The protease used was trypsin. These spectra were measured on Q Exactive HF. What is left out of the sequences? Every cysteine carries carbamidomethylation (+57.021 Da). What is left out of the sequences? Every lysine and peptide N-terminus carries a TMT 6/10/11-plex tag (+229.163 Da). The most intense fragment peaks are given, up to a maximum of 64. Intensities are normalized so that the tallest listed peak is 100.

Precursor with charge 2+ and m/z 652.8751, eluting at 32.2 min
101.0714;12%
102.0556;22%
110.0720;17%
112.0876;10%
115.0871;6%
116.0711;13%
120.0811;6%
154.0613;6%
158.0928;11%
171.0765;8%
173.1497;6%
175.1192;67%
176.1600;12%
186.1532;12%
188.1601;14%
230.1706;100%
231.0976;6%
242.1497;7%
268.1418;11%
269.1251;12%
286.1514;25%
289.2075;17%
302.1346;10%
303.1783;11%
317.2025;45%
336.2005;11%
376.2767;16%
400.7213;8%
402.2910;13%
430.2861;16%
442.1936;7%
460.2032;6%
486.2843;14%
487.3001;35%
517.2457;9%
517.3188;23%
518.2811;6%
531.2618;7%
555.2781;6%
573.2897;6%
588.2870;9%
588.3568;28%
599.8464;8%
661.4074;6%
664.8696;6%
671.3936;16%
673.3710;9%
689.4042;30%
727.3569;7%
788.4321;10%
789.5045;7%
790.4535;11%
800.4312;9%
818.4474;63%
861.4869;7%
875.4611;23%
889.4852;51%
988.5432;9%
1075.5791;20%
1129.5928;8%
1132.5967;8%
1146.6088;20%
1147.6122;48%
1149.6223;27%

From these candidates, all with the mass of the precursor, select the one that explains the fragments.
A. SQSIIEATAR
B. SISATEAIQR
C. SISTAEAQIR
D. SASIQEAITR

B, that is, SISATEAIQR.

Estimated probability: 0.99
Peak labels: 101.07 -> immonium Q | 102.06 -> immonium E | 112.09 -> immonium R-NH3 | 158.09 -> y1-NH3 | 175.12 -> y1 | 230.17 -> cleaved tag | 231.10 -> int(TE) | 242.15 -> int(IQ) | 286.15 -> y2-NH3 | 289.21 -> a1 | 302.13 -> int(ATE) | 303.18 -> y2 | 317.20 -> b1 | 402.29 -> a2 | 430.29 -> b2 | 487.30 -> y4 | 517.32 -> b3 | 588.36 -> b4 | 661.41 -> a5 | 671.39 -> b5-H2O | 689.40 -> b5 | 788.43 -> y7 | 790.45 -> a6 | 800.43 -> b6-H2O | 818.45 -> b6 | 861.49 -> a7 | 875.46 -> y8 | 889.49 -> b7 | 988.54 -> y9